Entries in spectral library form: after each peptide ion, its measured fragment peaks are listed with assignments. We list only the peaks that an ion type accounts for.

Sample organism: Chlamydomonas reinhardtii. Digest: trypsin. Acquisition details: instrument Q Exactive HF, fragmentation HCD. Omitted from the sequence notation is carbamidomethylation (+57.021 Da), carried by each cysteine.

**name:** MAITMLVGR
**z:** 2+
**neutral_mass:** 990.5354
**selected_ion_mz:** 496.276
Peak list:
104.053,510 (Imm-M)
158.092,79 (y1-NH3)
175.090,694 (a2)
175.119,200 (y1)
203.085,800 (b2)
215.115,39 (y2-NH3)
232.139,169 (y2)
268.167,49 (AIT-H2O internal)
286.175,63 (AIT internal)
314.182,68 (y3-NH3)
316.169,79 (b3)
328.168,41 (ITM-H2O internal)
331.208,138 (y3)
346.179,125 (ITM internal)
399.204,89 (b4-H2O)
417.215,43 (b4)
444.294,281 (y4)
575.334,446 (y5)
676.381,999 (y6)
789.467,472 (y7)
860.499,237 (y8)
//
Match confidence: very high

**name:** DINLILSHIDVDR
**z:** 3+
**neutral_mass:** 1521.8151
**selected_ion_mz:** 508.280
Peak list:
110.072,81 (Imm-H)
158.092,15 (y1-NH3)
175.119,185 (y1)
197.103,13 (SH-CO internal)
199.180,108 (LI-CO internal)
200.139,256 (IN-CO internal)
201.123,999 (a2)
211.108,21 (b2-H2O)
223.155,17 (HI-CO internal)
225.098,64 (SH internal)
227.175,65 (LI internal)
228.134,203 (IN internal)
229.118,132 (b2)
251.150,22 (HI internal)
273.119,12 (y2-NH3)
290.146,12 (y2)
320.170,14 (LSH-H2O internal)
325.150,12 (b3-H2O)
338.182,41 (LSH internal)
341.218,97 (INL internal)
343.161,93 (b3)
377.695,125 (y6++)
389.214,97 (y3)
412.207,16 (y7-H2O++)
421.212,125 (y7++)
456.243,11 (b4)
468.747,12 (y8-H2O++)
477.753,94 (y8++)
504.241,95 (y4)
534.296,55 (y9++)
590.840,12 (y10++)
617.325,122 (y5)
639.346,20 (y11-NH3++)
647.860,14 (y11++)
648.360,16 (y11++ 13C)
754.383,85 (y6)
841.416,191 (y7)
936.494,10 (y8-H2O)
954.500,162 (y8)
1067.584,57 (y9)
//
Match confidence: very high

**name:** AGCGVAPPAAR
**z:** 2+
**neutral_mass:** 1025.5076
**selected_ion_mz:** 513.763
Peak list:
101.071,151 (a2)
112.087,59 (Imm-R-NH3)
129.066,272 (b2)
133.043,494 (Imm-C(cam))
158.093,90 (y1-NH3)
175.119,351 (y1)
228.134,75 (GVA internal)
261.101,77 (a3)
268.166,70 (VAP internal)
289.096,173 (b3)
317.128,151 (CGV internal)
346.118,112 (b4)
414.244,71 (y4)
494.276,97 (y5-NH3)
511.298,999 (y5)
582.336,835 (y6)
681.402,114 (y7)
738.426,403 (y8)
//
Match confidence: very high